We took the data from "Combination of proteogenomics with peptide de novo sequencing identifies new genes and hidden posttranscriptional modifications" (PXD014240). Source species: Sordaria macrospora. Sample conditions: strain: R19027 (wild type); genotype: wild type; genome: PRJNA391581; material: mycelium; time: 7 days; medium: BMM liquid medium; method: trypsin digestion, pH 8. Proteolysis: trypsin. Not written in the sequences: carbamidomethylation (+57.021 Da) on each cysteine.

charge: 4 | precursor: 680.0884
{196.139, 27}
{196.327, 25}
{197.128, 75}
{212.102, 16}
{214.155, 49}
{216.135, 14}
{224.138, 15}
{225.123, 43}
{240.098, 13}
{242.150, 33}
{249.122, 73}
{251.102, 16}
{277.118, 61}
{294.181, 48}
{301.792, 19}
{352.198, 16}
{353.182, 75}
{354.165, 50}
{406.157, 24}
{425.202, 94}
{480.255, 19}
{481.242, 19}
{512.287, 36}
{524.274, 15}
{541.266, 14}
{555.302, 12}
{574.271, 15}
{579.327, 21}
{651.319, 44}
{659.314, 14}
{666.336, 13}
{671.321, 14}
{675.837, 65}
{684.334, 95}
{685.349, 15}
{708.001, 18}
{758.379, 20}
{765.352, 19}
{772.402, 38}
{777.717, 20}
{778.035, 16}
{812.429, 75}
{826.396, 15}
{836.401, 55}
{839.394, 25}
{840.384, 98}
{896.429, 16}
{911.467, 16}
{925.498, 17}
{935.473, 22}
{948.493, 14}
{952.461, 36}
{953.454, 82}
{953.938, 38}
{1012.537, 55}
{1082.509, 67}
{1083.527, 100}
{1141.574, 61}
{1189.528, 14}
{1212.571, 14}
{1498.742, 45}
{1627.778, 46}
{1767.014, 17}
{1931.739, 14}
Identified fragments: 294.181: y2 +FK | 512.287: y4 +AF | 684.334: y6 +GD | 812.429: y7 +K | 1012.537: y9 +SL | 1141.574: y10 +E | 1498.742: y13 +DEI | 1627.778: y14 +E | 242.150: b2 +QL | 953.454: b16^2+ | 1212.571: b21^2+ | 224.138: b2-H2O | 225.123: b2-NH3 | 352.198: b3-H2O | 353.182: b3-NH3 | 480.255: b4-H2O | 481.242: b4-NH3 | 579.327: b5-H2O | 214.155: a2 | 675.837: prec-NH3^4+ | 216.135: int SK
Call: QLQQVSKDYEDEIESLKGDAFFK (fairly high, 90%)
Mods: none
Matched intensity: 41%
Backbone bonds with an ion: 9 of 22
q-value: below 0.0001
Protein match: Uncharacterized protein (SMACR_03465, A0A8S8ZXP4)
Neutral mass: 2716.324 Da